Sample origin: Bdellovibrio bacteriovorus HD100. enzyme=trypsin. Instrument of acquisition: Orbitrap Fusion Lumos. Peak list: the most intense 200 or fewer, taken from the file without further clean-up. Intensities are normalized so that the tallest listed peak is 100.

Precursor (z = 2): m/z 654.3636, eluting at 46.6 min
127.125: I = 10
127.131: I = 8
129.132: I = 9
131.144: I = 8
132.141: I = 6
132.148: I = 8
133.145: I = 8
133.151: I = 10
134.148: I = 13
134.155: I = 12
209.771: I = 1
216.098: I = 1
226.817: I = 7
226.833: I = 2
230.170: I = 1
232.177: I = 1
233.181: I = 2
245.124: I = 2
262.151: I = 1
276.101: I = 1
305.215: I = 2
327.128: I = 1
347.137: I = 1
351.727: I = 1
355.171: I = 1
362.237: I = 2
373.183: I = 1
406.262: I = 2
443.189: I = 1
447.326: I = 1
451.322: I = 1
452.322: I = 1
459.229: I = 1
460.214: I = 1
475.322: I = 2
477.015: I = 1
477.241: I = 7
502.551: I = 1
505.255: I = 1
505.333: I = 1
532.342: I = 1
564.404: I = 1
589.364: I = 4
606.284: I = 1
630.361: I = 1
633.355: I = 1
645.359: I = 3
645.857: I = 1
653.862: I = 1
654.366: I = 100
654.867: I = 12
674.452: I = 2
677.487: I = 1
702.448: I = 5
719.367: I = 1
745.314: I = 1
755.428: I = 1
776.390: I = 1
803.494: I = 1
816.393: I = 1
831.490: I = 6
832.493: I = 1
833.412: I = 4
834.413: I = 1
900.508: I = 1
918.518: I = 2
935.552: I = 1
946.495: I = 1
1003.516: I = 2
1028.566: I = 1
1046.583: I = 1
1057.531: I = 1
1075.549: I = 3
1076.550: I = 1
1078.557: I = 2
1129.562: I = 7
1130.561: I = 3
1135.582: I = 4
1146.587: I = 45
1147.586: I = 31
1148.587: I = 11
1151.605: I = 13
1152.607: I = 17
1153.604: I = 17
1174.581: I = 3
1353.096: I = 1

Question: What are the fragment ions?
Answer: 262.151 y_2 +SR, 477.241 y_4 +SQ, 606.284 y_5 +E, 719.367 y_6 +L, 776.390 y_7 +G, 833.412 y_8 +G, 946.495 y_9 +L, 362.237 b_1 +[+304.2071]-G, 475.322 b_2 +L, 532.342 b_3 +G, 589.364 b_4 +G, 702.448 b_5 +L, 831.490 b_6 +E, 918.518 b_7 +S, 1046.583 b_8 +Q, 245.124 y_2-NH3, 373.183 y_3-NH3, 459.229 y_4-H2O, 460.214 y_4-NH3, 816.393 y_8-NH3, 900.508 b_7-H2O, 1028.566 b_8-H2O, 447.326 a_2, 674.452 a_5, 803.494 a_6, 645.359 parent-H2O++, 654.366 parent++, 305.215 cleaved tag, 127.125 reporter ion, 127.131 reporter ion, 129.132 reporter ion, 131.144 reporter ion, 132.141 reporter ion, 132.148 reporter ion, 133.145 reporter ion, 133.151 reporter ion, 134.148 reporter ion, 134.155 reporter ion, 645.857 parent-H2O++ isotope, 654.867 parent++ isotope, 832.493 b_6 isotope, 834.413 y_8 isotope

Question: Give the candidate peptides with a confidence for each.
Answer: [+304.2071]-GLGGLESQSR
Posterior probability: 99%

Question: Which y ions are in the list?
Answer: y2, y4, y5, y6, y7, y8 and y9.